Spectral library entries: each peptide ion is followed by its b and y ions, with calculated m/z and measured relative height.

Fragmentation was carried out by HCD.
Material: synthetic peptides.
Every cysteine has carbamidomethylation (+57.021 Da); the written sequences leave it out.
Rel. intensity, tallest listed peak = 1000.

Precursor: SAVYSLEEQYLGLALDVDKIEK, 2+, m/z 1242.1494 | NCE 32
147.113  90 [y_1], 159.076  140 [b_2], 258.145  770 [b_3], 276.155  120 [y_2], 389.239  180 [y_3]
421.208  160 [b_4], 508.240  130 [b_5], 517.334  320 [y_4], 621.324  160 [b_6], 632.361  250 [y_5]
731.430  510 [y_6], 750.367  210 [b_7], 846.457  340 [y_7], 879.409  190 [b_8], 959.541  370 [y_8]
1007.468  150 [b_9], 1030.578  610 [y_9], 1113.581  100 [y_19(2+)], 1143.662  230 [y_10], 1170.531  150 [b_10]
1200.683  1000 [y_11], 1313.767  550 [y_12], 1476.831  360 [y_13], 1604.889  150 [y_14], 1733.932  190 [y_15]
1862.975  150 [y_16]

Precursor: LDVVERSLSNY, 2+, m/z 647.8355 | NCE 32
182.081  310 [y_1], 229.118  770 [b_2], 296.124  180 [y_2], 328.187  450 [b_3], 383.156  80 [y_3]
427.255  40 [b_4], 556.298  20 [b_5], 712.399  120 [b_6], 739.373  240 [y_6], 799.431  190 [b_7]
868.416  800 [y_7], 912.515  330 [b_8], 967.484  1000 [y_8], 999.547  330 [b_9], 1066.553  530 [y_9]
1113.590  240 [b_10], 1181.580  310 [y_10]

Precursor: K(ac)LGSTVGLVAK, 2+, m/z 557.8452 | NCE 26
147.113  20 [y_1], 218.150  60 [y_2], 284.197  230 [b_2], 317.218  50 [y_3], 341.218  60 [b_3]
428.250  20 [b_4], 487.324  60 [y_5], 586.392  40 [y_6], 685.388  10 [b_7], 687.440  80 [y_7]
774.472  70 [y_8], 798.472  20 [b_8], 831.493  1000 [y_9], 897.540  10 [b_9], 944.578  150 [y_10]

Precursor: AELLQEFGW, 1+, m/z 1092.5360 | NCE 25
201.087  130 [b_2], 205.097  70 [y_1], 262.119  140 [y_2], 314.171  710 [b_3], 409.187  170 [y_3]
427.255  420 [b_4], 538.230  90 [y_4], 555.314  430 [b_5], 666.288  410 [y_5], 684.356  1000 [b_6]
779.372  170 [y_6], 831.425  580 [b_7], 888.446  350 [b_8], 892.456  110 [y_7]

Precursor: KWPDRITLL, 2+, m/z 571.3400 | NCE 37
132.102  20 [y_1], 245.186  10 [y_2], 315.182  30 [b_2], 615.419  120 [y_5], 730.446  30 [y_6]
827.499  1000 [y_7], 1013.578  150 [y_8]

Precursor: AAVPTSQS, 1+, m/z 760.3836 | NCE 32
143.081  20 [b_2], 234.108  60 [y_2], 242.150  40 [b_3], 321.140  160 [y_3], 339.203  10 [b_4]
422.188  40 [y_4], 519.241  1000 [y_5], 527.282  20 [b_6], 618.309  90 [y_6], 655.341  20 [b_7]

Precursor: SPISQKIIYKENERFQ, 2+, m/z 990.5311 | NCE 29
147.076  30 [y_1], 185.092  180 [b_2], 298.176  210 [b_3], 385.208  170 [b_4], 450.246  150 [y_3]
513.267  210 [b_5], 579.289  50 [y_4], 641.362  360 [b_6], 693.331  220 [y_5], 734.401  120 [y_11(2+)]
754.446  610 [b_7], 798.431  120 [y_12(2+)], 822.374  340 [y_6], 841.947  620 [y_13(2+)], 843.962  190 [b_14(2+)]
867.530  370 [b_8], 898.489  130 [y_14(2+)], 917.497  240 [b_15(2+)], 947.015  270 [y_15(2+)], 950.469  480 [y_7]
1030.593  210 [b_9], 1113.532  950 [y_8], 1158.688  70 [b_10], 1226.616  1000 [y_9], 1287.731  60 [b_11]
1339.700  970 [y_10], 1401.774  20 [b_12], 1467.795  430 [y_11], 1530.816  50 [b_13], 1595.854  140 [y_12]
1682.886  250 [y_13], 1795.970  70 [y_14]

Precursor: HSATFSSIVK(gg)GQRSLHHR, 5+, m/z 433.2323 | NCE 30
156.593  20 [y_2(2+)], 175.119  170 [y_1], 225.098  180 [b_2], 225.122  30 [y_3(2+)], 296.135  120 [b_3]
312.178  70 [y_2], 316.145  20 [b_6(2+)], 330.850  30 [y_8(3+)], 397.183  420 [b_4], 403.231  40 [y_6(2+)]
411.562  40 [y_9(3+)], 444.585  310 [y_10(3+)], 449.237  60 [y_3], 467.260  40 [y_7(2+)], 482.280  130 [y_11(3+)]
495.771  570 [y_8(2+)], 511.290  90 [y_12(3+)], 540.301  40 [y_13(3+)], 544.251  150 [b_5], 589.324  40 [y_14(3+)]
616.840  730 [y_9(2+)], 649.353  50 [y_5], 666.374  1000 [y_10(2+)], 718.315  20 [b_7], 722.916  200 [y_11(2+)]
766.432  60 [y_12(2+)]

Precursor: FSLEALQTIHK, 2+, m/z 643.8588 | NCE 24
147.113  260 [y_1], 235.108  330 [b_2], 284.172  330 [y_2], 348.192  80 [b_3], 397.256  100 [y_3]
405.745  40 [y_7(2+)], 470.267  130 [y_8(2+)], 477.234  270 [b_4], 498.303  290 [y_4], 526.809  1000 [y_9(2+)]
548.271  180 [b_5], 570.325  510 [y_10(2+)], 626.362  460 [y_5], 661.356  130 [b_6], 739.446  580 [y_6]
789.414  60 [b_7], 810.483  790 [y_7], 890.462  40 [b_8], 939.526  630 [y_8], 1003.546  30 [b_9]
1052.610  260 [y_9], 1139.642  80 [y_10], 1140.605  190 [b_10]